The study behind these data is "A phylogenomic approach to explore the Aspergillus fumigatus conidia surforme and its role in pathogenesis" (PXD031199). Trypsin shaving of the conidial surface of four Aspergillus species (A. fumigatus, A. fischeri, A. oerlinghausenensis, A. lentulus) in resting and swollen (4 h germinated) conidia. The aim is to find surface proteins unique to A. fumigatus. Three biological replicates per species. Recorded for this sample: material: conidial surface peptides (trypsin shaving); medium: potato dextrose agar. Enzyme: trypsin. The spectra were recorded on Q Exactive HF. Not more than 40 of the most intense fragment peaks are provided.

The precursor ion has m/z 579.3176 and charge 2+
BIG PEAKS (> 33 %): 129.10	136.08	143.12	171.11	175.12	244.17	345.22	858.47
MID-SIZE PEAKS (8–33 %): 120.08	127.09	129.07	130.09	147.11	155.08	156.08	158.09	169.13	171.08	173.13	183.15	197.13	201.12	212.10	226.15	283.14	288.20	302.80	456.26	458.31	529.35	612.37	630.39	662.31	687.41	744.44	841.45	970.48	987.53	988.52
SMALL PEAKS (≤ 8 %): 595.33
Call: AVENGGTAIGIR, 99%
Mods: none; Formula: C48H84N16O17; Calculated monoisotopic mass: 1156.6200 Da; Precursor error: +0.5 ppm; Cleavages seen: 10 of 11; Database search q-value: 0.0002; Neutral mass: 1156.621 Da; Order not fixed by the main ion series: A1-V2
Peaks accounted for: 143.12 (a2) | 158.09 (y1-NH3) | 171.11 (b2) | 175.12 (y1) | 288.20 (y2) | 345.22 (y3) | 458.31 (y4) | 529.35 (y5) | 630.39 (y6) | 687.41 (y7) | 744.44 (y8) | 841.45 (y9-NH3) | 858.47 (y9) | 970.48 (y10-NH3) | 987.53 (y10)